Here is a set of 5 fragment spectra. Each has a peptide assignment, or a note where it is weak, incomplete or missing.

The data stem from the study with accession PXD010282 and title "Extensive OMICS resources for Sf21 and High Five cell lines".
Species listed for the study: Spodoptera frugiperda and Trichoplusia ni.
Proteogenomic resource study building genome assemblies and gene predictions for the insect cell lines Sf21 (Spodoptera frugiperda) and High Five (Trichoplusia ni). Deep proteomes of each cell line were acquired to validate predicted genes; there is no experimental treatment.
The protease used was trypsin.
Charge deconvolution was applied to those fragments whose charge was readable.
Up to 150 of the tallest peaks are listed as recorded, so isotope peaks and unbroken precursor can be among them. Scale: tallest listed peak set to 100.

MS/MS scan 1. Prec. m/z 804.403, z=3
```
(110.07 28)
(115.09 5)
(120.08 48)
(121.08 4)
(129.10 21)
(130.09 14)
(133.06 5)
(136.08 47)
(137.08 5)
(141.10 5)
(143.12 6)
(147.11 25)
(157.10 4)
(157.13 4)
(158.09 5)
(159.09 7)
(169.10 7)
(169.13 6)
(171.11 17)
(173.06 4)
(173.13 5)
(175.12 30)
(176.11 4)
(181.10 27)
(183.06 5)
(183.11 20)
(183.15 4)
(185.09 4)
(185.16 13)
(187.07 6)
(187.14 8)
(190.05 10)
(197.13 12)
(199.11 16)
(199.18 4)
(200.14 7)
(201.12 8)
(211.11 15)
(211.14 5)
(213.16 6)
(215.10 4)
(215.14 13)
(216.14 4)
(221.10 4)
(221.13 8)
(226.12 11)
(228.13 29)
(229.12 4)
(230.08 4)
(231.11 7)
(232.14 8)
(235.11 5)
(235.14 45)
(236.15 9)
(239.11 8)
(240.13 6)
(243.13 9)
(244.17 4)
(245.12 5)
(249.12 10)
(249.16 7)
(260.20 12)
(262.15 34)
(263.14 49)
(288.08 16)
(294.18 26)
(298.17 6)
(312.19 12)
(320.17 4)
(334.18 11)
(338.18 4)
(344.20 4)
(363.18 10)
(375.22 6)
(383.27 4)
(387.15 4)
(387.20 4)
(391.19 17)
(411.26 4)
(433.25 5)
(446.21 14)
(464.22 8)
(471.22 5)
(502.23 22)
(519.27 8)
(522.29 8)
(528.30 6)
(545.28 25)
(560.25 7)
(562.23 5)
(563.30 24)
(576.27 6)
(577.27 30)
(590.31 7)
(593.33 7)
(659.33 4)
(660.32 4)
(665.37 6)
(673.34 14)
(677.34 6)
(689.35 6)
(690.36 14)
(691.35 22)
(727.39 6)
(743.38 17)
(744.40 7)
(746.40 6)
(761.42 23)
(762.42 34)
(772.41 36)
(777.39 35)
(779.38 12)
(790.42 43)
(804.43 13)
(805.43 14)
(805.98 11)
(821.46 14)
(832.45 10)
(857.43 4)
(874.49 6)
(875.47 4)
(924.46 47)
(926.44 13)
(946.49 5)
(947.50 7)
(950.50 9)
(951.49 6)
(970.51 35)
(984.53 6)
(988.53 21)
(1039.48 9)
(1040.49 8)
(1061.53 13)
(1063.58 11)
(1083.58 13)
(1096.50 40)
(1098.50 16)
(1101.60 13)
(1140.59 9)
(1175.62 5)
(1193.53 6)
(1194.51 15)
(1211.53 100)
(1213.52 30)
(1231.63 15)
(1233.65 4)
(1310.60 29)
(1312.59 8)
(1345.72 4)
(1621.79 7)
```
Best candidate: LNPQHTVPTLVDGDFSLWESR
Estimated confidence: very strong
Alternative assignments: none in contention
Modifications: none
Elemental formula: C108H163N29O34
Share of listed intensity explained: 56%
Assigned peaks: 175.12 (y1); 262.15 (y2); 391.19 (y3); 577.27 (y4); 690.36 (y5); 777.39 (y6); 924.46 (y7); 1039.48 (y8); 1096.50 (y9); 1211.53 (y10); 1310.60 (y11); 1621.79 (y14); 228.13 (b2); 590.31 (b5); 691.35 (b6); 790.42 (b7); 988.53 (b9); 1101.60 (b10); 158.09 (y1-NH3); 245.12 (y2-NH3); 560.25 (y4-NH3); 1193.53 (y10-H2O); 1194.51 (y10-NH3); 211.11 (b2-NH3); 673.34 (b6-H2O); 772.41 (b7-H2O); 387.20 (b7-NH3++); 970.51 (b9-H2O); 200.14 (a2); 762.42 (a7); 169.13 (int(VP-CO)); 171.11 (int(PT-CO)); 173.06 (int(DG)); 173.13 (int(TV-CO)); 181.10 (int(PT-H2O)); 183.11 (int(TV-H2O)); 185.16 (int(LV-CO)); 187.14 (int(TL-CO)); 197.13 (int(VP)); 199.11 (int(PT)); 201.12 (int(TV)); 213.16 (int(LV)); 215.10 (int(VD)); 215.14 (int(TL)); 221.10 (int(HT-H2O)); 226.12 (int(PQ)); 235.11 (int(FS)); 239.11 (int(HT)); 288.08 (int(DGD)); 294.18 (int(PTL-H2O)); 298.17 (int(TVP)); 312.19 (int(PTL)); 338.18 (int(HTV)); 363.18 (int(PQH)); 387.15 (int(VDGD)); 411.26 (int(VPTL)); 464.22 (int(PQHT)); 563.30 (int(PQHTV)); 110.07 (immonium H); 120.08 (immonium F); 159.09 (immonium W); 121.08 (immonium F 13C)

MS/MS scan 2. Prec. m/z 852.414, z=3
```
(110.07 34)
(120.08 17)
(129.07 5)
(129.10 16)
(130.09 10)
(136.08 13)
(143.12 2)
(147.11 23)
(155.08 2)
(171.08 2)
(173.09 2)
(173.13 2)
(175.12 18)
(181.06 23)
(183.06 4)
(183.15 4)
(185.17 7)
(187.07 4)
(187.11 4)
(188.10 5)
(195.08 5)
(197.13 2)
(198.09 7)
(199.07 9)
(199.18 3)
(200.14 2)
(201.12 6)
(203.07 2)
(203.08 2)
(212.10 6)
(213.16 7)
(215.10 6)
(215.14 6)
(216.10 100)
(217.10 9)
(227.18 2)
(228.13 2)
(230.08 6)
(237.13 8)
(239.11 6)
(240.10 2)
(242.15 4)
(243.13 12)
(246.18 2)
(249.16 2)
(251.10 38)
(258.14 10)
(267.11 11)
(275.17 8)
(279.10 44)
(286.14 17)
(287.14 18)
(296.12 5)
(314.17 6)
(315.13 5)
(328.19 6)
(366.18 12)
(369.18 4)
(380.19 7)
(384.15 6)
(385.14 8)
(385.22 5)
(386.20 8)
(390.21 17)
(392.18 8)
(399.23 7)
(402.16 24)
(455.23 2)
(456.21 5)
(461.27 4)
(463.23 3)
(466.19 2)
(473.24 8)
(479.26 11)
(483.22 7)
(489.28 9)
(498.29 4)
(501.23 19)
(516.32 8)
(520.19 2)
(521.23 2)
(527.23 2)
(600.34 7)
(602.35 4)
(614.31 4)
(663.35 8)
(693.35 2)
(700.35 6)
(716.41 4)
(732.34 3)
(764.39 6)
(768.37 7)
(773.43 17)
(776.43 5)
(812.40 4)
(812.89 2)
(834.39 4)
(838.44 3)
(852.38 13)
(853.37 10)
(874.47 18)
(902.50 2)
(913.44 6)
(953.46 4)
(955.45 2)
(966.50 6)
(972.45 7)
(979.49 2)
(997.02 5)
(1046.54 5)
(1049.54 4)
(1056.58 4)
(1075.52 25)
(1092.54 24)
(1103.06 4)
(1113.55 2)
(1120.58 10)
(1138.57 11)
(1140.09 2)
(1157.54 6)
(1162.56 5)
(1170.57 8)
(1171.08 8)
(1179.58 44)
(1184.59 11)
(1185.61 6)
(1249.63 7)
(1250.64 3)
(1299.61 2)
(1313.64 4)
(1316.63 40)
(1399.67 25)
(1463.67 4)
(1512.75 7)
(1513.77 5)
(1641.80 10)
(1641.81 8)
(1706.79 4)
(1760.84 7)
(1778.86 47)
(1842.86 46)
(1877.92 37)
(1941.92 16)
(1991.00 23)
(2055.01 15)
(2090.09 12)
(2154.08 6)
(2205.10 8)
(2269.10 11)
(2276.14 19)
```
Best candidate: no peptide assigned

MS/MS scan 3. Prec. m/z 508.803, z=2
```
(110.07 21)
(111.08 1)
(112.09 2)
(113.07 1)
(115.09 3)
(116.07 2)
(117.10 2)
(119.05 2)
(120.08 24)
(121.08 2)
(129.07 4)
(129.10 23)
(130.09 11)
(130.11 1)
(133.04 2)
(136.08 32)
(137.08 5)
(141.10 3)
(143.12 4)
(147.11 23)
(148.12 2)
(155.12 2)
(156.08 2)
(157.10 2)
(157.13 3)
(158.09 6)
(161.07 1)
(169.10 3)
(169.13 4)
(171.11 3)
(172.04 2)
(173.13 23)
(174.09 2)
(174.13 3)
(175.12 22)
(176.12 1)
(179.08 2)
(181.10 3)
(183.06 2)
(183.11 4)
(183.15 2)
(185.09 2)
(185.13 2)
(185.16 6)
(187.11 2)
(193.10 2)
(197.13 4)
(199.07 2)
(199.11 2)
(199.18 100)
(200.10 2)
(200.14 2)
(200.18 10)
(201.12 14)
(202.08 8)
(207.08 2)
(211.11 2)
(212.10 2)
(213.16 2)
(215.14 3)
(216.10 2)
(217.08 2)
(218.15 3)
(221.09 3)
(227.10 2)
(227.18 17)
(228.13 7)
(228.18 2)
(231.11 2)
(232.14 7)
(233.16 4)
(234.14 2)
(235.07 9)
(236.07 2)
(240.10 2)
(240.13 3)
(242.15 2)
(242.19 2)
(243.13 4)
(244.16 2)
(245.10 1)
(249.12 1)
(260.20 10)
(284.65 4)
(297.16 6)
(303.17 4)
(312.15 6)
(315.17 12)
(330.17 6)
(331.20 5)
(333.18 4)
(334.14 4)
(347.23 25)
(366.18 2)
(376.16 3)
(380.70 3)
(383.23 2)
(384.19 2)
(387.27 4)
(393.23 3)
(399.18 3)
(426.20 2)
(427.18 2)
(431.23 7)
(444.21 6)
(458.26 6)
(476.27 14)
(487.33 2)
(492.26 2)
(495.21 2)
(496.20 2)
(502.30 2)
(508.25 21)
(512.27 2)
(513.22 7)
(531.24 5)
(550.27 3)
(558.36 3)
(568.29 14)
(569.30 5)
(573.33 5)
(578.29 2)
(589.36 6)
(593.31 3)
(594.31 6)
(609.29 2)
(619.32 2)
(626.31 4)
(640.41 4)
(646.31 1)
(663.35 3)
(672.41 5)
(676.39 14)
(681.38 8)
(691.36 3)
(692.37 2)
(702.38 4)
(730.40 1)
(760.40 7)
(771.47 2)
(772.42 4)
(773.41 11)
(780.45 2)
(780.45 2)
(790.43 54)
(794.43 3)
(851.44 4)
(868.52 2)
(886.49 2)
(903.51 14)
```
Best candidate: IINSLESLK
Estimated confidence: very strong
Alternative assignments: none in contention
Modifications: none
Elemental formula: C45H81N11O15
Share of listed intensity explained: 43%
Assigned peaks: 147.11 (y1); 260.20 (y2); 347.23 (y3); 476.27 (y4); 589.36 (y5); 676.39 (y6); 790.43 (y7); 903.51 (y8); 227.18 (b2); 129.10 (y1-H2O); 130.09 (y1-NH3); 242.19 (y2-H2O); 458.26 (y4-H2O); 772.42 (y7-H2O); 773.41 (y7-NH3); 886.49 (y8-NH3); 199.18 (a2); 297.16 (int(INS-H2O)); 312.15 (int(SLE-H2O)); 315.17 (int(INS)); 330.17 (int(SLE)); 444.21 (int(NSLE)); 130.11 (y1-H2O 13C); 148.12 (y1 13C); 200.18 (a2 13C); 228.18 (b2 13C)

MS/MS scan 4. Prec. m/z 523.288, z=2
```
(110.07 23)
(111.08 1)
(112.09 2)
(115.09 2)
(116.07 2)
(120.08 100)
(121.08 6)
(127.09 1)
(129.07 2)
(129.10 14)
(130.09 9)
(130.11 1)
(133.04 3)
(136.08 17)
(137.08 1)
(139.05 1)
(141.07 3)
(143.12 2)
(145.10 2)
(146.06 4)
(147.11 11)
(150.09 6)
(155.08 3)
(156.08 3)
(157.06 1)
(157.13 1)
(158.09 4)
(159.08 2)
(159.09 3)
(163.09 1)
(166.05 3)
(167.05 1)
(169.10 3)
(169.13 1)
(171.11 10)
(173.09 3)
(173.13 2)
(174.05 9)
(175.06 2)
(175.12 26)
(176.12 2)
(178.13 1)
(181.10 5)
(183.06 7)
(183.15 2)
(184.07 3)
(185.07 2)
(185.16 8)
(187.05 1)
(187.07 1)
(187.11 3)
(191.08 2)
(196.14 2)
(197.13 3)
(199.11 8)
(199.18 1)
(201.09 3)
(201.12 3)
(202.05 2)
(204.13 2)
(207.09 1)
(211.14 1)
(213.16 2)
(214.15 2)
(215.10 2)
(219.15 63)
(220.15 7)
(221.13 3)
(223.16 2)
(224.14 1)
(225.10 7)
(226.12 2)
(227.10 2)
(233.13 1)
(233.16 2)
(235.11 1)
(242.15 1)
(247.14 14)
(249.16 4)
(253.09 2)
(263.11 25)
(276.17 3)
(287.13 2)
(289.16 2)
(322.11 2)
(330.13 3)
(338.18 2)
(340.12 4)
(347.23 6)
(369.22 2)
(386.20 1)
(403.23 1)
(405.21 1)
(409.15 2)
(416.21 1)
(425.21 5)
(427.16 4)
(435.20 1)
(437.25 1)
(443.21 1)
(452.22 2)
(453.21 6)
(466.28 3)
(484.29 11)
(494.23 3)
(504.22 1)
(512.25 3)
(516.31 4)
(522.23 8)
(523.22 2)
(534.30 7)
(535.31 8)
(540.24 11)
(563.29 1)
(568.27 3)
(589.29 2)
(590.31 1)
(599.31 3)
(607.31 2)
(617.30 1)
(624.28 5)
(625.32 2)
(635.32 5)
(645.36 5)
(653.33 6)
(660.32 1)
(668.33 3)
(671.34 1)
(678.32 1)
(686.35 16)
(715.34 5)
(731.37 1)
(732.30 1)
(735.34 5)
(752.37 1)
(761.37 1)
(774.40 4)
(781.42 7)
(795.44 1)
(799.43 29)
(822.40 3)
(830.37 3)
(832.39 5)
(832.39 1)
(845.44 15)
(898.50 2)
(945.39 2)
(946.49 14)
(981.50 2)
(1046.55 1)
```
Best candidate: FVLSDHSLK
Estimated confidence: very strong
Alternative assignments: none in contention
Modifications: none
Elemental formula: C48H76N12O14
Share of listed intensity explained: 48%
Assigned peaks: 147.11 (y1); 347.23 (y3); 484.29 (y4); 599.31 (y5); 686.35 (y6); 799.43 (y7); 898.50 (y8); 247.14 (b2); 129.10 (y1-H2O); 130.09 (y1-NH3); 466.28 (y4-H2O); 781.42 (y7-H2O); 219.15 (a2); 173.13 (int(LS-CO)); 185.16 (int(VL-CO)); 201.12 (int(LS)); 207.09 (int(HS-H2O)); 213.16 (int(VL)); 225.10 (int(HS)); 253.09 (int(DH)); 322.11 (int(SDH-H2O)); 338.18 (int(HSL)); 340.12 (int(SDH)); 427.16 (int(SDHS)); 453.21 (int(LSDH)); 110.07 (immonium H); 120.08 (immonium F); 111.08 (immonium H 13C); 121.08 (immonium F 13C); 130.11 (y1-H2O 13C); 220.15 (a2 13C)

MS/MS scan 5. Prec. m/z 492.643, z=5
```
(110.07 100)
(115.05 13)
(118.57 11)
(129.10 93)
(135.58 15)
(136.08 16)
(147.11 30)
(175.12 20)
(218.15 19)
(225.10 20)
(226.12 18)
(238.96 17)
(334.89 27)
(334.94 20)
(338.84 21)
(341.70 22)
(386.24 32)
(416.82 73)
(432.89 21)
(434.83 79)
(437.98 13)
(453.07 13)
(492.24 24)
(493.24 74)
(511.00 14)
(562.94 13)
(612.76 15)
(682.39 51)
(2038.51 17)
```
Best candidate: no reliable match